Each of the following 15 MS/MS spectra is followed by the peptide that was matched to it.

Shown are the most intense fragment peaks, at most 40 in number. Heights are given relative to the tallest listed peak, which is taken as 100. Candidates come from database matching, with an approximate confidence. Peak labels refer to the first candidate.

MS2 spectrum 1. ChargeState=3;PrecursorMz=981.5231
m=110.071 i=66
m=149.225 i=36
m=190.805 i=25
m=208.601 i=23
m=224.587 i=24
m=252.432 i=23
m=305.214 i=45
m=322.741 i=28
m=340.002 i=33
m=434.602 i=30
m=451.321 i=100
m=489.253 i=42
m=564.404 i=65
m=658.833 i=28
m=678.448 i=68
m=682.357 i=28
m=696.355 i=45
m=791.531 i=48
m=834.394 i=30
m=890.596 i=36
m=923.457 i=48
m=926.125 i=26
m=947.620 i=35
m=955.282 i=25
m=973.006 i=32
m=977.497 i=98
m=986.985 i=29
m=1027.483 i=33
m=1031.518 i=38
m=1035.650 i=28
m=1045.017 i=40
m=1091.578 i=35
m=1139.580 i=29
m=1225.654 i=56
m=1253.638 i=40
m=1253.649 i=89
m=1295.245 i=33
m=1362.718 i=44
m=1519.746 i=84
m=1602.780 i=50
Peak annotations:
110.07: Imm-H
305.21: intact tag
451.32: y1
489.25: b6(2+)
564.40: y2
678.45: y3
791.53: y4
890.60: y5
947.62: y6
977.50: b6
1225.65: a8
1253.65: b8
1519.75: b10
1602.78: b11-64
Putative peptide: (+304.21)-TREGNDLYHEM(+15.99)IESGVINLK(+304.21) [probable]
Modified residues: a TMTpro tag on the N-terminus, oxidation on M11 and a TMTpro tag on K20
Calculated monoisotopic mass: 2941.5465 Da
Mass error: +0.3 ppm
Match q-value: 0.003
Protein match: ATP synthase F(1) complex catalytic subunit beta, mitochondrial (Atp5f1b, P56480)
Neutral mass: 2941.547 Da

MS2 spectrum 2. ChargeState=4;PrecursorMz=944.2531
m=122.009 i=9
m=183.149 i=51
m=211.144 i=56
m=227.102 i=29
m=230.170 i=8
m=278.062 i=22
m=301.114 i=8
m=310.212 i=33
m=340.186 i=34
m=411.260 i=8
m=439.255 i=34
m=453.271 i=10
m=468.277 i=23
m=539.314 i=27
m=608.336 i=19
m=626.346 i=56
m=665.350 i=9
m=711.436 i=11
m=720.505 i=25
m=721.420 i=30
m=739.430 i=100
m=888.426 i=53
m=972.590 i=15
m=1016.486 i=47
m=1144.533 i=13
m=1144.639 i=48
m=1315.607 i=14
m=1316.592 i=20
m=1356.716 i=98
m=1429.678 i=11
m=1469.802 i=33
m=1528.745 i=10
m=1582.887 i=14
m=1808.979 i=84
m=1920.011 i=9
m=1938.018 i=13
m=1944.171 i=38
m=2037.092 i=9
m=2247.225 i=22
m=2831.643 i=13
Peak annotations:
183.15: internal-PI-28
211.14: internal-PI
227.10: internal-EP
278.06: internal-C[+45.9877]Q
310.21: internal-IVP
340.19: internal-PEI
439.26: internal-PIVE
453.27: internal-PEIL
468.28: b1
539.31: b2
608.34: b3-18
626.35: b3
665.35: internal-PIVEPE
711.44: a4
720.51: y3
721.42: b4-18
739.43: b4
888.43: b5
972.59: y5
1016.49: b6
1144.64: y7
1315.61: b9
1356.72: y9
1469.80: y10
1582.89: y11
1808.98: y13
1920.01: y14-18
1938.02: y14
2037.09: y15
2247.23: y17
Putative peptide: [+304.2071]-YASIC[+45.9877]QQNGIVPIVEPEILPDGDHDLK[+304.2071]R [probable]
Neutral mass: 3772.983 Da

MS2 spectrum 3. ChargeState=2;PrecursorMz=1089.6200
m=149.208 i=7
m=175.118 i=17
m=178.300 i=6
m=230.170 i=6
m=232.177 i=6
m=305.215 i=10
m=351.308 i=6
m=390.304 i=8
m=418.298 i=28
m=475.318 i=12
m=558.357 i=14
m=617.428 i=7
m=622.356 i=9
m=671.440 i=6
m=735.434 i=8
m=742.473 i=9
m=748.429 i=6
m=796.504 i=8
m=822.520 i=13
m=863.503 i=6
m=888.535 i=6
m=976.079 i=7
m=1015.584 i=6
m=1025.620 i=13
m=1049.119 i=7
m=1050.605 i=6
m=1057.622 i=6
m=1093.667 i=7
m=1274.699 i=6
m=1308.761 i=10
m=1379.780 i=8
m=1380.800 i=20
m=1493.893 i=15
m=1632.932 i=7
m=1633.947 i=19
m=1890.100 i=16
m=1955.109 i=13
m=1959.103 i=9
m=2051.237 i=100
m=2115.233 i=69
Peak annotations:
175.12: y1
305.22: intact tag
390.30: a1
418.30: b1
475.32: b2
558.36: b3-64
622.36: b3
671.44: b4-64
735.43: b4
742.47: b5-64
822.52: y7-64
863.50: b6
1057.62: precursor-64(2+)
1093.67: y10-64
1274.70: b11-18
1308.76: y13-64
Putative peptide: (+304.21)-LGM(+15.99)IAGGTGITPM(+15.99)LQLIR [probable]
Modified residues: a TMTpro tag on the N-terminus, oxidation on M3 and oxidation on M13
Calculated monoisotopic mass: 2177.2237 Da
Mass error: +0.8 ppm
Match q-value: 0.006
Neutral mass: 2177.225 Da

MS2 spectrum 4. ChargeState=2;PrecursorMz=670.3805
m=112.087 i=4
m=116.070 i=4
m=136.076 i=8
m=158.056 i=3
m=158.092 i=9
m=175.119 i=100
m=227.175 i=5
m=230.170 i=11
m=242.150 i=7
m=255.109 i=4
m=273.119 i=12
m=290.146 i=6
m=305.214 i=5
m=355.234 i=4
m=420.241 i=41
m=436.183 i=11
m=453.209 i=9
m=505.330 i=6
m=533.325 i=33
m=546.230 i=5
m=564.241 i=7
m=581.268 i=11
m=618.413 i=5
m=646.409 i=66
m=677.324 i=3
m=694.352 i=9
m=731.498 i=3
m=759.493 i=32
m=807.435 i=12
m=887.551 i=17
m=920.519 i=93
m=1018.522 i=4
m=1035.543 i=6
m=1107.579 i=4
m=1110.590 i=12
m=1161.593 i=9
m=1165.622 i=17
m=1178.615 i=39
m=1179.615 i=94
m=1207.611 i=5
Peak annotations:
112.09: Imm-R-17
136.08: Imm-Y
158.09: y1-17
175.12: y1
227.18: internal-IL
242.15: internal-IQ
273.12: y2-17
290.15: y2
305.21: intact tag
355.23: internal-LIQ
420.24: b1
436.18: y3-17
453.21: y3
505.33: a2
533.33: b2
564.24: y4-17
581.27: y4
618.41: a3
646.41: b3
677.32: y5-17
694.35: y5
731.50: a4
759.49: b4
807.44: y6
887.55: b5
920.52: y7
Putative peptide: (+304.21)-DILIQYDR [confident]
Modified residues: a TMTpro tag on the N-terminus
Calculated monoisotopic mass: 1338.7468 Da
Mass error: -0.3 ppm
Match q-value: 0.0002
Protein match: Small ribosomal subunit protein uS9 (Rps16, P14131)
Neutral mass: 1338.746 Da

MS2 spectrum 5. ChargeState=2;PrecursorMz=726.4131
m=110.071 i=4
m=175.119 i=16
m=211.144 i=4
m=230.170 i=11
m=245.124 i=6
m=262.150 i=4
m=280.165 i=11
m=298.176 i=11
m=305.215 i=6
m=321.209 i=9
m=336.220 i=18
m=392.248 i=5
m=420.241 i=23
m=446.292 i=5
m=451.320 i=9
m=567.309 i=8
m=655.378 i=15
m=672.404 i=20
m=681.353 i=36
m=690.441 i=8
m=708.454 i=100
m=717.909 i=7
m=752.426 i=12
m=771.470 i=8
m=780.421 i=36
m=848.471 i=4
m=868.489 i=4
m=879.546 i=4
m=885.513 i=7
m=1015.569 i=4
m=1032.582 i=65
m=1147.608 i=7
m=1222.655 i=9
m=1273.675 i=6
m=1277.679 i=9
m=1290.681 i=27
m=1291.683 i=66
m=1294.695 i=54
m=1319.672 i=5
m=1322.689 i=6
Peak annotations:
175.12: y1
245.12: y2-17
262.15: y2
280.17: internal-PLS-18
298.18: internal-PLS
305.22: intact tag
392.25: a1
420.24: b1
567.31: b2
655.38: y6-17
672.40: y6
681.35: b3
752.43: a4
771.47: y7
780.42: b4
868.49: y8-17
885.51: y8
1032.58: y9
Putative peptide: (+304.21)-DFNVPLSISR [confident]
Modified residues: a TMTpro tag on the N-terminus
Calculated monoisotopic mass: 1450.8105 Da
Mass error: +0.8 ppm
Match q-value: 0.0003
Protein match: PDZ and LIM domain protein 7 (Pdlim7, Q3TJD7)
Neutral mass: 1450.812 Da

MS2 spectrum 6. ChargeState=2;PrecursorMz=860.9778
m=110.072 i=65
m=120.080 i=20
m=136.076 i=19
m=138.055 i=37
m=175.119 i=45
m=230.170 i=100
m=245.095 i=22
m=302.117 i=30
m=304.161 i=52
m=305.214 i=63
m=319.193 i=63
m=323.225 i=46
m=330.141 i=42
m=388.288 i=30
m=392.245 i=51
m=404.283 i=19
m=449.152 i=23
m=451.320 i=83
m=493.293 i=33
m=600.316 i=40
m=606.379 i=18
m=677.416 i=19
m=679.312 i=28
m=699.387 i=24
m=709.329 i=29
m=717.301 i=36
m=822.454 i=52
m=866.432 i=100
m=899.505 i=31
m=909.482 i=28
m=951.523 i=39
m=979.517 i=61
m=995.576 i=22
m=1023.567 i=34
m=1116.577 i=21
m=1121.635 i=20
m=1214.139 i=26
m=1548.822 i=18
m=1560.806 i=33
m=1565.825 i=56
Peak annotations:
305.21: intact tag
392.25: b1
451.32: y1
493.29: b2
600.32: y2
606.38: b3
699.39: y3
822.45: b5
899.51: y5
909.48: b6
1121.64: b8
Putative peptide: [+304.2071]-STLTDSLVC[+45.9877]K[+304.2071] [probable]
Protein match: Elongation factor 2 (Eef2, P58252)
Neutral mass: 1719.941 Da

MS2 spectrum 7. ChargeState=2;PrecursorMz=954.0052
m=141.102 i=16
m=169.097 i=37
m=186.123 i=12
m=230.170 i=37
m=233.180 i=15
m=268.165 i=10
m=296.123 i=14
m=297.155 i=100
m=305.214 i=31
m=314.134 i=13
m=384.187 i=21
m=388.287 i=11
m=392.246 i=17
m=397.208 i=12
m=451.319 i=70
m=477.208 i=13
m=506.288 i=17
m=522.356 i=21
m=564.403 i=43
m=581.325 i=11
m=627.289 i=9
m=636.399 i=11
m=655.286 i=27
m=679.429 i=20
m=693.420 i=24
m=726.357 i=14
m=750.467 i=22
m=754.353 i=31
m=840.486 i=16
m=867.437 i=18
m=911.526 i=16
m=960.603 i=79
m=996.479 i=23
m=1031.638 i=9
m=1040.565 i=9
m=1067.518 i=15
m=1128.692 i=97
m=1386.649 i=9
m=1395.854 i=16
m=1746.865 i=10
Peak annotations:
305.21: intact tag
392.25: b1
451.32: y1
506.29: b2
522.36: y2
627.29: a3
636.40: y3
655.29: b3
693.42: y4
726.36: a4
754.35: b4
840.49: y5
867.44: b5
911.53: y6
996.48: b6
1040.57: y7
1067.52: b7
Putative peptide: [+304.2071]-SNC[+45.9877]VLEAFGNAK[+304.2071] [probable]
Protein match: Unconventional myosin-Id (Myo1d, Q5SYD0)
Neutral mass: 1905.996 Da

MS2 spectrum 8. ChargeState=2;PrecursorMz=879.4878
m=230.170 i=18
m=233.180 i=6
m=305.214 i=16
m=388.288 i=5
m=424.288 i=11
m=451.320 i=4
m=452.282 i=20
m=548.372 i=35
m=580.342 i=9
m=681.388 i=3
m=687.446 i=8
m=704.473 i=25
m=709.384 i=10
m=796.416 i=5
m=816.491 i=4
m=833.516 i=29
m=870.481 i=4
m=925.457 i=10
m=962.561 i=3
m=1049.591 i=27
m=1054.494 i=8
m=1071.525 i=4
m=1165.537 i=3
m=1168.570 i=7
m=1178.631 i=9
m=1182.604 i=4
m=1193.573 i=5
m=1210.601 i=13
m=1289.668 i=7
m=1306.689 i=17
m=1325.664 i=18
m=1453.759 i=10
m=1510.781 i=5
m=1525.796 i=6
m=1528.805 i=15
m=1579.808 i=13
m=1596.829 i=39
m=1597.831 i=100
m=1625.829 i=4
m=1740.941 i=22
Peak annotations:
305.21: intact tag
424.29: a1
451.32: y1
452.28: b1
548.37: y2
580.34: b2
681.39: a3
687.45: y3-17
704.47: y3
709.38: b3
796.42: b4
816.49: y4-17
833.52: y4
870.48: precursor-18(2+)
925.46: b5
962.56: y5
1049.59: y6
1054.49: b6
1178.63: y7
1182.60: a7
1193.57: b7-17
1210.60: b7
1306.69: y8
Putative peptide: (+304.21)-FQESEERPK(+304.21) [confident]
Modified residues: a TMTpro tag on the N-terminus and a TMTpro tag on K9
Calculated monoisotopic mass: 1756.9605 Da
Mass error: +0.3 ppm
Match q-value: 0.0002
Protein match: Heat shock 70 kDa protein 4 (Hspa4, Q61316)
Neutral mass: 1756.961 Da

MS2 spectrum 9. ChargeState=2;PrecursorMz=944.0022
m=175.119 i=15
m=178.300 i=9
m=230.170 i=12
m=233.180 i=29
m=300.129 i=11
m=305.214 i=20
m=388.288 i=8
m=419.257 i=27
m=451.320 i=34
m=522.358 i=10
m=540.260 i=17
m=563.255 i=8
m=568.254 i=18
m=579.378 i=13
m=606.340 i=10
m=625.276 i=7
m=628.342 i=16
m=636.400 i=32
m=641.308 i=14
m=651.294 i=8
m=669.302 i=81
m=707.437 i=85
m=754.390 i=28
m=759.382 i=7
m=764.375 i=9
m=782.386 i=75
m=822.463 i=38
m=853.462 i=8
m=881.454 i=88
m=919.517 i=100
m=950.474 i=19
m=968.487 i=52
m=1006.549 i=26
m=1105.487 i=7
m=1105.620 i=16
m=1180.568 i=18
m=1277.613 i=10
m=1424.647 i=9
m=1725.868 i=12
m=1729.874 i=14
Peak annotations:
305.21: intact tag
419.26: b1
451.32: y1
522.36: y2
540.26: a2
568.25: b2
579.38: y3
636.40: y4
641.31: a3
651.29: b3-18
669.30: b3
707.44: y5
754.39: a4
764.38: b4-18
782.39: b4
822.46: y6
853.46: a5
881.45: b5
919.52: y7
950.47: b6-18
968.49: b6
1006.55: y8
1105.62: y9
1180.57: b8
Putative peptide: [+304.2071]-NC[+45.9877]TIVSPDAGGAK[+304.2071] [probable]
Neutral mass: 1885.990 Da

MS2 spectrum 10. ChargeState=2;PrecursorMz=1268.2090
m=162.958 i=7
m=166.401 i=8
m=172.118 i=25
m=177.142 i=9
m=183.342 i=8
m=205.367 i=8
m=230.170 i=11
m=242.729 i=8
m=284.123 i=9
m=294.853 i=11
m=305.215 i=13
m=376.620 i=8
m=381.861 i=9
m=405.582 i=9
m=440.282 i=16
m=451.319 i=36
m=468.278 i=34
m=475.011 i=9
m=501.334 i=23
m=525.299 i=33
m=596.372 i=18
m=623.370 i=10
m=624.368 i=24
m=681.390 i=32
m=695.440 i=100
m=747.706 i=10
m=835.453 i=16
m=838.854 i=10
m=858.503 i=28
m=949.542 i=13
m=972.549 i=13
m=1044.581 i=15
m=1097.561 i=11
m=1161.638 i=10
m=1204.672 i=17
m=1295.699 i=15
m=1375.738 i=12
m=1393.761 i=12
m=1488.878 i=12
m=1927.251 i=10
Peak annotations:
305.22: intact tag
440.28: a1
451.32: y1
468.28: b1
525.30: b2
596.37: a3
624.37: b3
681.39: b4
695.44: y3
858.50: y4
972.55: y5
1393.76: b12
Putative peptide: (+304.21)-YGVGPGITSASVVANYPFK(+304.21) [confident]
Modified residues: a TMTpro tag on the N-terminus and a TMTpro tag on K19
Calculated monoisotopic mass: 2534.4030 Da
Mass error: +0.2 ppm
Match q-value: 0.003
Protein match: Titin (Ttn, A2ASS6)
Neutral mass: 2534.403 Da

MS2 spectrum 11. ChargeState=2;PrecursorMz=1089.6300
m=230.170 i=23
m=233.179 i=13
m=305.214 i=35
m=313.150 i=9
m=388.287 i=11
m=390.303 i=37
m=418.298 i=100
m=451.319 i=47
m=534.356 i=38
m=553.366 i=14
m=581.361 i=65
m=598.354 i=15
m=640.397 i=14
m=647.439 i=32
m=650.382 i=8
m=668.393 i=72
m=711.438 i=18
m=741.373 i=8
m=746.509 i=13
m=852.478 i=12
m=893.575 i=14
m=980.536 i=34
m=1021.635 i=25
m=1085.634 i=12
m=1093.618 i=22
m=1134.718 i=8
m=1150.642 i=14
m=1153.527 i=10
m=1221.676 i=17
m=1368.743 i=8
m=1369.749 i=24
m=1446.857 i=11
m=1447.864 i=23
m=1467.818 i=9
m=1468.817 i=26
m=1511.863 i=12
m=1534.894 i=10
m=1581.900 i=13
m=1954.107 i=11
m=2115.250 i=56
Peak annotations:
305.21: intact tag
313.15: internal-PSQ
390.30: a1
418.30: b1
451.32: y1
534.36: y2-64
553.37: a2
581.36: b2
598.35: y2
640.40: a3
647.44: y3-64
650.38: b3-18
668.39: b3
711.44: y3
746.51: y4-64
852.48: b5
893.58: y5-64
980.54: b6
1021.64: y7-64
1085.63: y7
1093.62: b7
1134.72: y8-64
1150.64: b8
1221.68: b9
1368.74: b10
1446.86: y11-64
1467.82: b11
Putative peptide: (+304.21)-LYSPSQIGAFVLM(+15.99)K(+304.21) [confident]
Modified residues: a TMTpro tag on the N-terminus, oxidation on M13 and a TMTpro tag on K14
Calculated monoisotopic mass: 2177.2415 Da
Mass error: +1.8 ppm
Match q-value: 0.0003
Protein match: Stress-70 protein, mitochondrial (Hspa9, P38647)
Neutral mass: 2177.245 Da

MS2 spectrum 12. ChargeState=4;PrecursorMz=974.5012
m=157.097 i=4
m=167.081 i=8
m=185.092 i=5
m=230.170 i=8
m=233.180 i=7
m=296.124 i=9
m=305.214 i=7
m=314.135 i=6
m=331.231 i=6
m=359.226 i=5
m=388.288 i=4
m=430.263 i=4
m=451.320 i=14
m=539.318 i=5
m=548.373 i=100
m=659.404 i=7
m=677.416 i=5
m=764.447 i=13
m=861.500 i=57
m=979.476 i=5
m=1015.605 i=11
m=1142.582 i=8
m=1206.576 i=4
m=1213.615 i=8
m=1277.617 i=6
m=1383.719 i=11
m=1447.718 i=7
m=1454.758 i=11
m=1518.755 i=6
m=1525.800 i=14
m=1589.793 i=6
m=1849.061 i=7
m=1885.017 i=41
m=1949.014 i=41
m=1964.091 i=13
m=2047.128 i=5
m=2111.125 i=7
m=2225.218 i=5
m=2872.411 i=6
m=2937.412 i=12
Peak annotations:
157.10: internal-PS-28
167.08: internal-PS-18
185.09: internal-PS
296.12: internal-PSE-18
305.21: intact tag
314.14: internal-PSE
451.32: y1
548.37: y2
659.40: y3-18
677.42: y3
764.45: y4
861.50: y5
1015.61: b3
1849.06: b8
1964.09: b9
2047.13: b10-64
2111.13: b10
Putative peptide: [+304.2071]-YK[+304.2071]DSAQK[+304.2071]DDM[+15.9949]IFEDC[+45.9877]GNVPSEPK[+304.2071] [probable]
Protein match: Sodium/potassium-transporting ATPase subunit beta-1 (Atp1b1, P14094)
Neutral mass: 3893.976 Da

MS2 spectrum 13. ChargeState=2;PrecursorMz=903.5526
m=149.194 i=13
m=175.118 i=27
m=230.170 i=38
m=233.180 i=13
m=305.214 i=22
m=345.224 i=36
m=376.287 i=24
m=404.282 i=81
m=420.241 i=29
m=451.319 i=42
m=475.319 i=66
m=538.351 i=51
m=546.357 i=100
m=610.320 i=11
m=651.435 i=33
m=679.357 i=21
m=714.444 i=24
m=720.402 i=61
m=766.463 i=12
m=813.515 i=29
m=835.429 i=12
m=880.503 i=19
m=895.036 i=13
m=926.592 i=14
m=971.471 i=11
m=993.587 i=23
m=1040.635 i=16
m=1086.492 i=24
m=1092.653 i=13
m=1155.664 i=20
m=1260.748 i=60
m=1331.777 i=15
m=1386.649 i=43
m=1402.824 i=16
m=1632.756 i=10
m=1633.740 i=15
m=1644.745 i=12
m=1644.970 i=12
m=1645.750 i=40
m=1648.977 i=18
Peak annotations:
305.21: intact tag
376.29: a1
404.28: b1
451.32: y1
475.32: b2
538.35: y2
546.36: b3
610.32: internal-PAVLND
651.44: y3
714.44: b5
766.46: y4
813.52: b6
880.50: y5
895.04: precursor-17(2+)
926.59: b7
993.59: y6
1040.64: b8
1092.65: y7
1155.66: b9
1260.75: y9
1331.78: y10
1402.82: y11
Putative peptide: (+304.21)-VAAPAVLNDISK(+304.21) [confident]
Modified residues: a TMTpro tag on the N-terminus and a TMTpro tag on K12
Calculated monoisotopic mass: 1805.0908 Da
Mass error: -0.1 ppm
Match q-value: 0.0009
Protein match: Protein PRRC2C (Prrc2c, Q3TLH4)
Neutral mass: 1805.091 Da

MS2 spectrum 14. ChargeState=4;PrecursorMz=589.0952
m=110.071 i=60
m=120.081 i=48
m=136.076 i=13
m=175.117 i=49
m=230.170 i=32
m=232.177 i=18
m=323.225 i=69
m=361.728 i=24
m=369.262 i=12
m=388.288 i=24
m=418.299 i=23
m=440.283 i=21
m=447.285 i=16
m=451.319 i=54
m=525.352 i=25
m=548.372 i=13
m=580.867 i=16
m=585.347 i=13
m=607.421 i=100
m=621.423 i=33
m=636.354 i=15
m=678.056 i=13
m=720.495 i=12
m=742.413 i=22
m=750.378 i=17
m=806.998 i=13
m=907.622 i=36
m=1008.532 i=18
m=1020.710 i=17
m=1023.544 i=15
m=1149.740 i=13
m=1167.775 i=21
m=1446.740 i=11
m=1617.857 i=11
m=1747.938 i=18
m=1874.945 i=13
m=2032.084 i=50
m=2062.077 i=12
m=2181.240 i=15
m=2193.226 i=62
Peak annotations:
120.08: Imm-F
175.12: y1
361.73: y3(2+)
369.26: b1(2+)
607.42: y2
907.62: b3
1020.71: b4
1167.78: b5
1446.74: y9
Putative peptide: [+304.2071]-K[+304.2071]AVLFC[+45.9877]LSDDK[+304.2071]R [probable]
Protein match: Cofilin-2 (Cfl2, P45591)
Neutral mass: 2352.352 Da

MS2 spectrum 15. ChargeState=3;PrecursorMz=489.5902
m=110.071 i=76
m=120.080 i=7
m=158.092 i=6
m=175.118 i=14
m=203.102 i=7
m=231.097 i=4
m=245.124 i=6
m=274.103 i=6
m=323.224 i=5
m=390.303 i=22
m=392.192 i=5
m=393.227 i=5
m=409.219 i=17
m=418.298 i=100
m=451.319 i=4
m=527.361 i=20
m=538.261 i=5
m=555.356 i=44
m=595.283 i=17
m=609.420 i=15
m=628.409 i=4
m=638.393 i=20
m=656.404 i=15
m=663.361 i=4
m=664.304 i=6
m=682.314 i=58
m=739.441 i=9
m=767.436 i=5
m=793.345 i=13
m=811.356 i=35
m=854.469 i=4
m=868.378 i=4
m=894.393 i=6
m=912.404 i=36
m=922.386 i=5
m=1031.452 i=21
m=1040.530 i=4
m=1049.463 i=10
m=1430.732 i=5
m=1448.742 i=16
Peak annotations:
110.07: Imm-H
120.08: Imm-F
158.09: y1-17
175.12: y1
203.10: internal-TE-28
231.10: internal-TE
245.12: y2-17
274.10: internal-ESG
390.30: a1
392.19: y3-17
393.23: b4(2+)
409.22: y3
418.30: b1
527.36: a2
538.26: y4
555.36: b2
595.28: y5
628.41: a3
638.39: b3-18
656.40: b3
664.30: y6-18
682.31: y6
767.44: b4-18
793.35: y7-18
811.36: y7
854.47: b5-18
894.39: y8-18
912.40: y8
1031.45: y9-18
1040.53: b7-18
1049.46: y9
Putative peptide: (+304.21)-LHTESGEFSR [confident]
Modified residues: a TMTpro tag on the N-terminus
Calculated monoisotopic mass: 1465.7486 Da
Mass error: +0.1 ppm
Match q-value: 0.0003
Protein match: Myosin-4 (Myh4, Q5SX39)
Neutral mass: 1465.749 Da

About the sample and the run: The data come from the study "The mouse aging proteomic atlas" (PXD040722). Sample origin: Mus musculus. Protease used: trypsin. MS/MS acquired on Orbitrap Fusion Lumos.